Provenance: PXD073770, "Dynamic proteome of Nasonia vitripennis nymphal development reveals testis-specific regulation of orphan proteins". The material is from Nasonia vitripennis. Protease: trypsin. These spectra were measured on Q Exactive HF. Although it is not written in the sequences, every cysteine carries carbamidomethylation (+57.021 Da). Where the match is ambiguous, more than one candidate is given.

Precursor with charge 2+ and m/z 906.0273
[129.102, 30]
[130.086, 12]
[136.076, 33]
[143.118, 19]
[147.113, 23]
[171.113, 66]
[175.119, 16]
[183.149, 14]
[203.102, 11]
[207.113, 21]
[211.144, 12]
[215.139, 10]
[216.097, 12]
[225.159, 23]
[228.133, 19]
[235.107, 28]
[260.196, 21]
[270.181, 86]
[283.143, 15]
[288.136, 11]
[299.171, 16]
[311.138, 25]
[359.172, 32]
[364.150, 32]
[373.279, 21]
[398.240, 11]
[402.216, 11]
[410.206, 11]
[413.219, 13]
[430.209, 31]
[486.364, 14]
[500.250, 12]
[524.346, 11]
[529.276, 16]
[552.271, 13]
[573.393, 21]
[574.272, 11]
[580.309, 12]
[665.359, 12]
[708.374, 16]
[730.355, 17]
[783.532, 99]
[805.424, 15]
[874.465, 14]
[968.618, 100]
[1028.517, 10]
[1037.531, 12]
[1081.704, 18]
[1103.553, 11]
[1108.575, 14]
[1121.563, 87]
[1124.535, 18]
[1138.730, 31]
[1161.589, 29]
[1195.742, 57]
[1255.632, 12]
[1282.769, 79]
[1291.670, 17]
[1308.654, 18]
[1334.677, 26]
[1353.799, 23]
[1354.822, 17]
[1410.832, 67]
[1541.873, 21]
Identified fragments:
147.113,y1
260.196,y2
373.279,y3
486.364,y4
573.393,y5
783.532,y7
968.618,y9
1081.704,y10
1138.730,y11
1195.742,y12
1282.769,y13
1353.799,y14
1410.832,y15
1541.873,y16
171.113,b2
270.181,b3
529.276,b6
730.355,b9
1028.517,b12
129.102,y1-H2O
130.086,y1-NH3
1308.654,b15-NH3
143.118,a2
183.149,int(PL-CO)
211.144,int(PL)
216.097,int(GAS)
228.133,int(GGI)
288.136,int(VMG)
299.171,int(IGQ)
359.172,int(AVMG)
524.346,int(PLSLL)
Proposed sequence: VAVMGASGGIGQPLSLLLK [0.99]
Mods: none; Formula: C81H143N21O23S; Theoretical neutral mass: 1810.0386 Da; Bond coverage: 15 of 18; Source protein: Malate dehydrogenase (A0A7M7Q803); Taxon: Nasonia vitripennis; Precursor neutral mass: 1810.040 Da; Stretches of unproven order: V1-A2, G11-Q12, P13-L14